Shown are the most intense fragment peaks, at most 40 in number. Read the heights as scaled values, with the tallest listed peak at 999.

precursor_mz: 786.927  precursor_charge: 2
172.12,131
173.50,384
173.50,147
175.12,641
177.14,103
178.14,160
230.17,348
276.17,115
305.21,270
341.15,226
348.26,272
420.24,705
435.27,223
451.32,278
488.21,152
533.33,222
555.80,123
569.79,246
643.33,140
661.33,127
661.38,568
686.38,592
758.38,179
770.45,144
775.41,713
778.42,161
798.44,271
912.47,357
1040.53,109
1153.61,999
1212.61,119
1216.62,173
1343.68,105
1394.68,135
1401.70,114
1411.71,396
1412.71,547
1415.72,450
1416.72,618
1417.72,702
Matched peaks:
y1 175.12
y3 435.27
y6 775.41
y7 912.47
y8 1040.53
y9 1153.61
b1 420.24
b2 533.33
b3 661.38
b4 798.44
b7++ 569.79
b8++ 643.33
y5-NH3 661.33
y6-NH3 758.38
a4 770.45
precursor-NH3++ 778.42
PNE internal 341.15
PNEF internal 488.21
whole tag 305.21
Interpretation: (tmtpro)-DLQHPNEFIR, 0.99
Elemental formula: C64[13C]7H110N18[15N]2O20 | Calculated monoisotopic mass: 1571.8381 Da | Backbone bonds with an ion: 7 of 9 | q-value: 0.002 | Species: Rattus norvegicus | Stretches of unproven order: P5-E7

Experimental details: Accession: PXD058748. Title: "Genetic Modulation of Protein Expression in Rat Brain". Organism: Rattus norvegicus. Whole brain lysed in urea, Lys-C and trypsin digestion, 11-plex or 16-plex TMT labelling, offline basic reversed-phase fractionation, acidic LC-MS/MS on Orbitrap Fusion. The sample: material: whole brain. The digesting enzyme was trypsin. The measurements used Orbitrap Fusion as the mass spectrometer and HCD for fragmentation.